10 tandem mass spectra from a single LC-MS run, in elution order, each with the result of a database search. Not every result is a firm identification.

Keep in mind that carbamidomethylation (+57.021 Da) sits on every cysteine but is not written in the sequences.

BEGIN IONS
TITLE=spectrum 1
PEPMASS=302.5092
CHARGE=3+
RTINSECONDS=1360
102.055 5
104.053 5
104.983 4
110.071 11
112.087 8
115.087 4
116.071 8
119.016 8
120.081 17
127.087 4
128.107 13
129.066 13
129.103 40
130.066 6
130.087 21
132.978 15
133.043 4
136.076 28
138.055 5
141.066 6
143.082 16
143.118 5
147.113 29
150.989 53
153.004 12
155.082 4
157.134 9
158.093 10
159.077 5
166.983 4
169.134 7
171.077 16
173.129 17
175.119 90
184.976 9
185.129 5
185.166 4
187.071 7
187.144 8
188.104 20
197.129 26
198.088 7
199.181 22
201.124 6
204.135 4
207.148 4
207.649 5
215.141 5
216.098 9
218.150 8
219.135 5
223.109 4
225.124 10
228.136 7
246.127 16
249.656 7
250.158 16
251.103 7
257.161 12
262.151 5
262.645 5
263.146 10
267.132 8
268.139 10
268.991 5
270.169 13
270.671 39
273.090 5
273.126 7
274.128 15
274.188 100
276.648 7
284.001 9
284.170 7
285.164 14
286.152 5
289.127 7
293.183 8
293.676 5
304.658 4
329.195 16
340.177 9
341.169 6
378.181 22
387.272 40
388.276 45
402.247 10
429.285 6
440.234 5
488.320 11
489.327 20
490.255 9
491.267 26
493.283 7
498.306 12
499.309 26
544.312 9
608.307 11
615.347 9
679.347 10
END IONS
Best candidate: LIADAM[Oxidation]KK [0.45] or another sequence or form [0.55]
Measured neutral mass: 904.506 Da
Fragment matches: 104.053 = imm(M) | 129.103 = y1-18 | 130.087 = y1-17 | 147.113 = y1 | 199.181 = a2 | 304.658 = y5^2+ | 340.177 = y6^2+ | 429.285 = y4-64 | 493.283 = y4 | 544.312 = y5-64 | 608.307 = y5 | 615.347 = y6-64 | 679.347 = y6

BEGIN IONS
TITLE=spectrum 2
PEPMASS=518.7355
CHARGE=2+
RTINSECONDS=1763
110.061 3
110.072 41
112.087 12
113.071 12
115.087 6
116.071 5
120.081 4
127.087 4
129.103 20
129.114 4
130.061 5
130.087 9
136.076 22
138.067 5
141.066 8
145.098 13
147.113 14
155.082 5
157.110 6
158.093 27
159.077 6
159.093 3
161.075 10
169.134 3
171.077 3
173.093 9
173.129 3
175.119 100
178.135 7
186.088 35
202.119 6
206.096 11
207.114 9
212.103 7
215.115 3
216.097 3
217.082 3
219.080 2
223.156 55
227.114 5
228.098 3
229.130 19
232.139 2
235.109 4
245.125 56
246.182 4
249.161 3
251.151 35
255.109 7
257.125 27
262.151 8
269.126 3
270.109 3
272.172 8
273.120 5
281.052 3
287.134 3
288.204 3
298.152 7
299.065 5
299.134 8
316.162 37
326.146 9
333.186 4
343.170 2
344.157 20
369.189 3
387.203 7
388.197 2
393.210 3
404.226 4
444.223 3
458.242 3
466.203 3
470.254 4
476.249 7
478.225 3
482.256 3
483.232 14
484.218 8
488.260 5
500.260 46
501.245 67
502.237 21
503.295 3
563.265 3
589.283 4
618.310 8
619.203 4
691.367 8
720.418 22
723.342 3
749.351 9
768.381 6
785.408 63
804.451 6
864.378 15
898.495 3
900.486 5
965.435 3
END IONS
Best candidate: ATDMDQEVK [0.90]
Mass error: +2.1 ppm; Protein's organism: Bombyx mori; Measured neutral mass: 1035.456 Da
Fragment matches: 129.103 = y1-18 | 130.087 = y1-17 | 145.098 = a2 | 147.113 = y1 | 155.082 = b2-18 | 173.093 = b2 | 246.182 = y2 | 270.109 = b3-18 | 618.310 = y5 | 749.351 = y6 | 864.378 = y7 | 965.435 = y8

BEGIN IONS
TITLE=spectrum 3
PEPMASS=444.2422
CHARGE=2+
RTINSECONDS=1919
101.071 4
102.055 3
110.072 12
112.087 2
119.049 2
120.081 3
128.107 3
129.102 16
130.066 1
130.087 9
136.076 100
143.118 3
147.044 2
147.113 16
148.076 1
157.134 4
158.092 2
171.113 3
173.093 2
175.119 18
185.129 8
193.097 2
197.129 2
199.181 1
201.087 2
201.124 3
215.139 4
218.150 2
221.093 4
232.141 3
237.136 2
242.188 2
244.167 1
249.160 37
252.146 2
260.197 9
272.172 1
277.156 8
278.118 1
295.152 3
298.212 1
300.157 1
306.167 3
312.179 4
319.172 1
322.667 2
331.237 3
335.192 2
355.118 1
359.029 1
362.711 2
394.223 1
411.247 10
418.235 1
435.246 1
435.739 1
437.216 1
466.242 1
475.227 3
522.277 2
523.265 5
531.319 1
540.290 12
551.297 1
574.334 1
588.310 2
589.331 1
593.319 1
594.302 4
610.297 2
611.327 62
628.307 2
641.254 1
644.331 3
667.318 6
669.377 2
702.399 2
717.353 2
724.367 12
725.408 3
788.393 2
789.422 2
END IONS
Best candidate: YLAEVHR [0.95]
Mass error: +4.2 ppm; Measured neutral mass: 886.470 Da
Fragment matches: 102.055 = imm(E) | 110.072 = imm(H) | 112.087 = imm(R-17) | 136.076 = imm(Y) | 157.134 = internal LA-28 | 158.092 = y1-17 | 173.093 = internal AE-28 | 175.119 = y1 | 185.129 = internal LA | 201.087 = internal AE | 237.136 = internal VH | 249.160 = a2 | 277.156 = b2 | 295.152 = y2-17 | 300.157 = internal AEV | 306.167 = y5^2+ | 312.179 = y2 | 362.711 = y6^2+ | 394.223 = y3-17 | 411.247 = y3 | 437.216 = internal AEVH | 522.277 = y4-18 | 523.265 = y4-17 | 540.290 = y4 | 593.319 = y5-18 | 594.302 = y5-17 | 611.327 = y5

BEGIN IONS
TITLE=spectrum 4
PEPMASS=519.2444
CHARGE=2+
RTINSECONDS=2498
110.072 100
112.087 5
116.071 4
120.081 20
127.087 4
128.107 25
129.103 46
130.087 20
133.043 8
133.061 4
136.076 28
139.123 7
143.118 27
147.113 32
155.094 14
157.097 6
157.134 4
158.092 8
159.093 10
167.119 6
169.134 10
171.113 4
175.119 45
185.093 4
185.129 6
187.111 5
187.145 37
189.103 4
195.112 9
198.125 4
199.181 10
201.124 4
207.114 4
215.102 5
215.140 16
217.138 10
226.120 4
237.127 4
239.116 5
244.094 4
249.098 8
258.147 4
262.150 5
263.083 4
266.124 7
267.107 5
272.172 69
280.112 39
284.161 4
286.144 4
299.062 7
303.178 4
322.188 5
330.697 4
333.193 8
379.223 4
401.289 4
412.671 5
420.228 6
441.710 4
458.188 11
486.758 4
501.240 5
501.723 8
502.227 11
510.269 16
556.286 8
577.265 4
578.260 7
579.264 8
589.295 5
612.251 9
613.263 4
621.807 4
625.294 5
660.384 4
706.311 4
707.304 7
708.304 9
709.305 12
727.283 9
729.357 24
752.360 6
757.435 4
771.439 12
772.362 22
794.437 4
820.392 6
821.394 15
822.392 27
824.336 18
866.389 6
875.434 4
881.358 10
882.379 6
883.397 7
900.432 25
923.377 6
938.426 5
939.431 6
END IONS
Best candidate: HQFDTSFR [0.90]
Mass error: +1.5 ppm; Measured neutral mass: 1036.474 Da
Fragment matches: 110.072 = imm(H) | 112.087 = imm(R-17) | 120.081 = imm(F) | 158.092 = y1-17 | 175.119 = y1 | 249.098 = b2-17 | 266.124 = b2 | 322.188 = y2 | 441.710 = y7-18^2+ | 510.269 = y4 | 625.294 = y5 | 772.362 = y6 | 883.397 = y7-17 | 900.432 = y7

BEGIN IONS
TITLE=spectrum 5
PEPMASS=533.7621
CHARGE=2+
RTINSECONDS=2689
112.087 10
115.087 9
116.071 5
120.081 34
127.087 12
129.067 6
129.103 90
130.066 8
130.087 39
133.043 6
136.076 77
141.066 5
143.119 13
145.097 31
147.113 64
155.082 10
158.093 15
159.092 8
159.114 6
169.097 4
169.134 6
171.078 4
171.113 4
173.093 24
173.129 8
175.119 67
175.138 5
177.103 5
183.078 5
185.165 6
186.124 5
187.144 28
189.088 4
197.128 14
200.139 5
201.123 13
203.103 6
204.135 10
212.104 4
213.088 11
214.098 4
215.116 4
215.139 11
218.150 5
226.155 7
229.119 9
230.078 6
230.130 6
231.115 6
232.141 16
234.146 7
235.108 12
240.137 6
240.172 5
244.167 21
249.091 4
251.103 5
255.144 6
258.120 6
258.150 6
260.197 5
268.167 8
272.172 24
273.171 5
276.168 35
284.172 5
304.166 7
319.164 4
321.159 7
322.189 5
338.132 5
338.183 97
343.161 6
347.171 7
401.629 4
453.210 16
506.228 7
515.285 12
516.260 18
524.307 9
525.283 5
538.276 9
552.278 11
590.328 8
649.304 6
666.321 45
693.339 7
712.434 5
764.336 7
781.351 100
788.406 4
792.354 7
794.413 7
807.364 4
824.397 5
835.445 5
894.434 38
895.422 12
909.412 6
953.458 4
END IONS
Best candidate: ATIDNVDYR [0.99]
Mass error: +0.5 ppm; Protein's organism: Bombyx mori; Measured neutral mass: 1065.510 Da
Fragment matches: 112.087 = imm(R-17) | 136.076 = imm(Y) | 145.097 = a2 | 155.082 = b2-18 | 158.093 = y1-17 | 173.093 = b2 | 175.119 = y1 | 268.167 = b3-18 | 321.159 = y2-17 | 338.183 = y2 | 343.161 = internal IDN | 453.210 = y3 | 552.278 = y4 | 666.321 = y5 | 781.351 = y6 | 894.434 = y7

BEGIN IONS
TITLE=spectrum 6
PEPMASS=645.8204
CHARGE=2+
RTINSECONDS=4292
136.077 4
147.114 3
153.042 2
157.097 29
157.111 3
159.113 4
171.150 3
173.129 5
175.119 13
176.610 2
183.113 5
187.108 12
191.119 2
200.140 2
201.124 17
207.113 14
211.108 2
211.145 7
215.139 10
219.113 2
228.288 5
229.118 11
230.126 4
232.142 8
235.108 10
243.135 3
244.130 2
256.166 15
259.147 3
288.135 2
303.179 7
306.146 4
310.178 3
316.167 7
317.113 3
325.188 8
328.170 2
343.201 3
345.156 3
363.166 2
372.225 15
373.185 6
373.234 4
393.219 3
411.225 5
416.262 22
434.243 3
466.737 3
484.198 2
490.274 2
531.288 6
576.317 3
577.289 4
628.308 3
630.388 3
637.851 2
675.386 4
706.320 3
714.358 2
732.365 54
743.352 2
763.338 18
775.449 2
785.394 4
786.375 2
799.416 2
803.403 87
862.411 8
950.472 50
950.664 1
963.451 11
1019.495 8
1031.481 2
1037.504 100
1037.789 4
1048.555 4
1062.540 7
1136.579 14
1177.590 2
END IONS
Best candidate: EVVTVGEWTDR [0.90]
Mass error: +0.8 ppm; Protein's organism: Bombyx mori; Measured neutral mass: 1289.626 Da
Fragment matches: 175.119 = y1 | 201.124 = a2 | 211.108 = b2-18 | 229.118 = b2 | 310.178 = b3-18 | 373.185 = y3-18 | 411.225 = b4-18 | 706.320 = y5 | 714.358 = b7 | 763.338 = y6 | 862.411 = y7 | 963.451 = y8 | 1062.540 = y9

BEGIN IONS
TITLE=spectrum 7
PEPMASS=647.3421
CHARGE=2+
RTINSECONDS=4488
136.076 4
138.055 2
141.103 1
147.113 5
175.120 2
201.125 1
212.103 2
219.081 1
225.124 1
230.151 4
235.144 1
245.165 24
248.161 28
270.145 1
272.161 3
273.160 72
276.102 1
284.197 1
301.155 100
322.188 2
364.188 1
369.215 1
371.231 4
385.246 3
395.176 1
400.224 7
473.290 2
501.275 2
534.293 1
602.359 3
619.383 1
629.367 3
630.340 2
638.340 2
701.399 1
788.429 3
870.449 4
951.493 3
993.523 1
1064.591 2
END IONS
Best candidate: QTLYSIDANLR [0.80] or another sequence or form [0.20]
Measured neutral mass: 1292.670 Da
Fragment matches: 136.076 = imm(Y) | 175.120 = y1 | 212.103 = b2-18 | 473.290 = y4 | 638.340 = prec-18^2+ | 701.399 = y6 | 788.429 = y7 | 951.493 = y8 | 1064.591 = y9

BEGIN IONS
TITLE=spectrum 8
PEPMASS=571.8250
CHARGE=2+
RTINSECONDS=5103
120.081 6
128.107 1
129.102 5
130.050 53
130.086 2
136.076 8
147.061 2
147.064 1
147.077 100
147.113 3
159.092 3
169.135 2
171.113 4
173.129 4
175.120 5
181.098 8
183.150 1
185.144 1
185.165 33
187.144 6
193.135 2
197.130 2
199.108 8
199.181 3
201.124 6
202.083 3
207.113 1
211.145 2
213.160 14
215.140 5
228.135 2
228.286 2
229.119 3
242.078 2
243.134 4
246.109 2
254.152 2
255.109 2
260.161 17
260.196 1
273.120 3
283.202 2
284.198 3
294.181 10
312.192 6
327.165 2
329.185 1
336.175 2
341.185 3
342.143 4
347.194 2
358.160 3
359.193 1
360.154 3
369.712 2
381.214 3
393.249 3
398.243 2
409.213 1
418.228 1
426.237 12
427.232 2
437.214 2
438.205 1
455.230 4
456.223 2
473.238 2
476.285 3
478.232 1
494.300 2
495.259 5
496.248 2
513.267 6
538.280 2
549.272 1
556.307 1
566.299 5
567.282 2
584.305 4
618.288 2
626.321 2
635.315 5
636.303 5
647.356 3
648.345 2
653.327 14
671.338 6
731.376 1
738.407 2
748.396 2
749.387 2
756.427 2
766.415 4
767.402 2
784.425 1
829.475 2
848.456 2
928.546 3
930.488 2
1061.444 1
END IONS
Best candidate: VLPTINSASLQ [0.65] or another sequence or form [0.35]
Measured neutral mass: 1141.635 Da
Fragment matches: 130.050 = y1-17 | 147.077 = y1 | 171.113 = internal PT-28 | 173.129 = internal SL-28 | 181.098 = internal PT-18 | 183.150 = internal LP-28 | 185.165 = a2 | 187.144 = internal TI-28 | 197.130 = internal TI-18 | 199.108 = internal PT | 201.124 = internal SL | 202.083 = internal NS | 211.145 = internal LP | 213.160 = b2 | 215.140 = internal TI | 228.135 = internal IN | 243.134 = y2-17 | 246.109 = internal SAS | 255.109 = internal NSA-18 | 260.161 = y2 | 273.120 = internal NSA | 294.181 = internal LPT-18 | 312.192 = internal LPT | 329.185 = y3-18 | 347.194 = y3 | 359.193 = internal SASL | 360.154 = internal NSAS | 393.249 = b4-18 | 418.228 = y4 | 426.237 = internal PTIN | 513.267 = internal PTINS | 584.305 = internal PTINSA | 930.488 = y9

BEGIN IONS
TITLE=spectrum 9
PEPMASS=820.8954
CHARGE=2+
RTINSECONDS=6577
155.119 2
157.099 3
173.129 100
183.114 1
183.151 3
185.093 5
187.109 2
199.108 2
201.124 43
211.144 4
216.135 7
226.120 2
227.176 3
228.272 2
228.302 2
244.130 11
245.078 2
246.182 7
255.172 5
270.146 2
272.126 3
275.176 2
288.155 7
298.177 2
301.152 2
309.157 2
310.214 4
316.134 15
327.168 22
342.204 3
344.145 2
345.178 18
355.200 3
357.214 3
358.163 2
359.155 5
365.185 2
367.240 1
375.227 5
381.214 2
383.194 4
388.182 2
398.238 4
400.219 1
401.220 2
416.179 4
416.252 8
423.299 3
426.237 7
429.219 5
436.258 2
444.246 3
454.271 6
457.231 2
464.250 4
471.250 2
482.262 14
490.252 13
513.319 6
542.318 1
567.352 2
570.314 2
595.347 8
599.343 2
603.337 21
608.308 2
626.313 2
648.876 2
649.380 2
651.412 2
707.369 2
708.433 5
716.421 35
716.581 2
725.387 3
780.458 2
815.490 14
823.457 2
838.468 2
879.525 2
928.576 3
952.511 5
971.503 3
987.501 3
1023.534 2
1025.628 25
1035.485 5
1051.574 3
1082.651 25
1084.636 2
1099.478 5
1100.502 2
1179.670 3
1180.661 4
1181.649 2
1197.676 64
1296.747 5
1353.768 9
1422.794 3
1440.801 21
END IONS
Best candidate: no confident match
Measured neutral mass: 1639.776 Da

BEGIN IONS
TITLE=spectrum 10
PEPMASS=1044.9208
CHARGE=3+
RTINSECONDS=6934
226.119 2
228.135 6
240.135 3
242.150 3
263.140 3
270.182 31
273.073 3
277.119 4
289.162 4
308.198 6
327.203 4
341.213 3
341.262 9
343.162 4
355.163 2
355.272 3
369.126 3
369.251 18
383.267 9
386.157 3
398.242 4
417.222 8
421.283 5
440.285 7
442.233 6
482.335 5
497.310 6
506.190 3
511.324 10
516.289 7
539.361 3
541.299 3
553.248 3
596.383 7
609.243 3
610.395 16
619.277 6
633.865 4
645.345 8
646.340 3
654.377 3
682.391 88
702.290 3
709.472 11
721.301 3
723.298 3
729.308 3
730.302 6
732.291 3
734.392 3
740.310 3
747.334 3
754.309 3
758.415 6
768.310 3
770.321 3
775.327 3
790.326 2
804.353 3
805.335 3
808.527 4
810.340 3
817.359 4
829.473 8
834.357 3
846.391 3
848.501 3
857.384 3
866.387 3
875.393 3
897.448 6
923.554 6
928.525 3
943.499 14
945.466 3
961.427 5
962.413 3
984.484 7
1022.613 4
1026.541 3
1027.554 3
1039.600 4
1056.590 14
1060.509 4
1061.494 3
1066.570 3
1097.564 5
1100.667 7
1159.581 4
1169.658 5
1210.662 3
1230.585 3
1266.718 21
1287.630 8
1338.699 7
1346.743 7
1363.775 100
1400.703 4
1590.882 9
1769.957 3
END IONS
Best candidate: no reliable match
Measured neutral mass: 3131.741 Da
Some peaks fit a peptide that may have been co-isolated: VVAVIGAVVDVQFEDNLPPILNALEVQNR/3 at m/z 1044.58, with 270.182 = b3 | 289.162 = y2 | 369.251 = b4 | 417.222 = y3 | 482.335 = b5 | 516.289 = y4 | 610.395 = b7 | 758.415 = y6 | 808.527 = b9 | 923.554 = b10 | 943.499 = y8 | 1169.658 = y10 | 1266.718 = y11 | 1363.775 = y12

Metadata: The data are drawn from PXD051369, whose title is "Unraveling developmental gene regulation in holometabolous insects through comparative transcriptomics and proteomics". The sample was taken from Bombyx mori. The sample: material: whole animal; time: pupa, day 3 post-pupation; stage: pupa. Enzyme: trypsin. Note that the data were acquired on Orbitrap Exploris 480 with HCD fragmentation.